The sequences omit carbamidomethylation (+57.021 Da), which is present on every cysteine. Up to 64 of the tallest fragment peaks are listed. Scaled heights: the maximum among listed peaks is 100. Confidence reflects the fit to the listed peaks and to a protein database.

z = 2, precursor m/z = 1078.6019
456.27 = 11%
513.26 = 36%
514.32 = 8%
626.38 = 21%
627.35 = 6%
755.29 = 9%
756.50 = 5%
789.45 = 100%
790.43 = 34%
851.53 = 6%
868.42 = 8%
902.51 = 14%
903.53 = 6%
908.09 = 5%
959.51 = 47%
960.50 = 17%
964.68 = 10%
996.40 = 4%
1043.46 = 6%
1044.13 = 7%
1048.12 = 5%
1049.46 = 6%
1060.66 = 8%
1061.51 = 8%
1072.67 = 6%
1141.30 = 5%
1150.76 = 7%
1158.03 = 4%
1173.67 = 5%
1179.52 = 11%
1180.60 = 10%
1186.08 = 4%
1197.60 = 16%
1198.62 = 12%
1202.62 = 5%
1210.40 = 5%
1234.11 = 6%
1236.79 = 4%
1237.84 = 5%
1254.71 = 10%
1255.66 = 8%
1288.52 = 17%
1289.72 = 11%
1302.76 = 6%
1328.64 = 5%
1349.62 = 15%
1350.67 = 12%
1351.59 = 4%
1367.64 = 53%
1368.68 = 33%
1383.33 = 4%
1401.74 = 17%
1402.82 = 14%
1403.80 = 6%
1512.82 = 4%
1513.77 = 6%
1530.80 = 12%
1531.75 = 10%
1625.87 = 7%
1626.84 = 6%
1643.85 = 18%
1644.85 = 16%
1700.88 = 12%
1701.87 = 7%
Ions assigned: 456.27 -> y4, 513.26 -> y5, 626.38 -> y6, 789.45 -> y7, 902.51 -> y8, 959.51 -> y9, 1072.67 -> y10, 1173.67 -> y11, 1401.74 -> y13, 908.09 -> y17++, 964.68 -> y18++, 755.29 -> b7, 868.42 -> b8, 1197.60 -> b11, 1254.71 -> b12, 1367.64 -> b13, 1530.80 -> b14, 1643.85 -> b15, 1700.88 -> b16, 851.53 -> b8-NH3, 1179.52 -> b11-H2O, 1349.62 -> b13-H2O, 1512.82 -> b14-H2O, 1513.77 -> b14-NH3, 1625.87 -> b15-H2O, 514.32 -> y5 13C, 627.35 -> y6 13C, 790.43 -> y7 13C, 903.53 -> y8 13C, 960.50 -> y9 13C, 1198.62 -> b11 13C, 1255.66 -> b12 13C, 1368.68 -> b13 13C, 1402.82 -> y13 13C, 1531.75 -> b14 13C, 1644.85 -> b15 13C, 1701.87 -> b16 13C
Best match: DILGENILDTLGIYLGPLAR [firm]
Molecular formula: C98H162N24O30 | Monoisotopic mass: 2155.1889 Da | Precursor mass error: +0.2 ppm | Explained intensity: 78% | Bonds covered: 12 of 19 | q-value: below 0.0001 | Stretches of unproven order: D1-I2, G4-I7, P17-R20

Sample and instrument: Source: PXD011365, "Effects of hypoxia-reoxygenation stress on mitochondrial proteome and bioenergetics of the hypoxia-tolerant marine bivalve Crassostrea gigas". Sample species: Magallana gigas. The peptides result from digestion with trypsin. Fragment m/z values are accurate only to about 0.5.